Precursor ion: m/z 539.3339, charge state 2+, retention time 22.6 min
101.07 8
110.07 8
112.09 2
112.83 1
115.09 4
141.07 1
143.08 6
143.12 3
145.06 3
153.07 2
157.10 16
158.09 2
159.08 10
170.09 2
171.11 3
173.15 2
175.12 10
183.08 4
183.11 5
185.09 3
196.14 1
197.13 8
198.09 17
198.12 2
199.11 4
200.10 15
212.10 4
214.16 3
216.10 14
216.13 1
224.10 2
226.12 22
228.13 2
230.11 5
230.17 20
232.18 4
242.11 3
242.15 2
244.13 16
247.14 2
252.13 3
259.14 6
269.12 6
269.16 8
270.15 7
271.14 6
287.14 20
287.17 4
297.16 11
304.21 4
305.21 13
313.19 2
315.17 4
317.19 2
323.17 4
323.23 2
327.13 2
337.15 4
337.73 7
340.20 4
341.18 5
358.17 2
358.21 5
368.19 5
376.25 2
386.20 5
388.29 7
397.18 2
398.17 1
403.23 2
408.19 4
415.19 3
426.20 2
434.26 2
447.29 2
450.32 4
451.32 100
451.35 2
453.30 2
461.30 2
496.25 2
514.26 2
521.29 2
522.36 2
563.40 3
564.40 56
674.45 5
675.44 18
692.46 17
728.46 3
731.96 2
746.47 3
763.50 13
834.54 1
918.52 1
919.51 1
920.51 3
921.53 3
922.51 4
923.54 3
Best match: VGSAAQIK[TMTpro]
ID confidence: uncertain, 50%
Next best: VGSAAQLK[TMTpro] [uncertain, 50%]
Peak assignments under the best match:
451.32,y1
564.40,y2
692.46,y3
763.50,y4
834.54,y5
157.10,b2
244.13,b3
315.17,b4
386.20,b5
514.26,b6
674.45,y3-18
675.44,y3-17
746.47,y4-17
226.12,b3-18
297.16,b4-18
368.19,b5-18
496.25,b6-18
216.13,a3
287.17,a4
358.21,a5
115.09,AA-28 internal
141.07,SA-18 internal
143.08,AA internal
145.06,GS internal
159.08,SA internal
198.09,GSA-18 internal
200.10,AQ internal
212.10,SAA-18 internal
214.16,QI-28 internal
216.10,GSA internal
230.11,SAA internal
242.15,QI internal
271.14,AAQ internal
287.14,GSAA internal
313.19,AQI internal
358.17,SAAQ internal
101.07,immonium Q
305.21,whole tag

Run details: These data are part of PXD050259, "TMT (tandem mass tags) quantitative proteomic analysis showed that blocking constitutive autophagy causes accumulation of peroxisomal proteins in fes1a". The sample comes from Arabidopsis thaliana. The sample: material: seedlings; medium: MS solid medium. The digesting enzyme was trypsin. Run on Q Exactive HF, fragmented with HCD.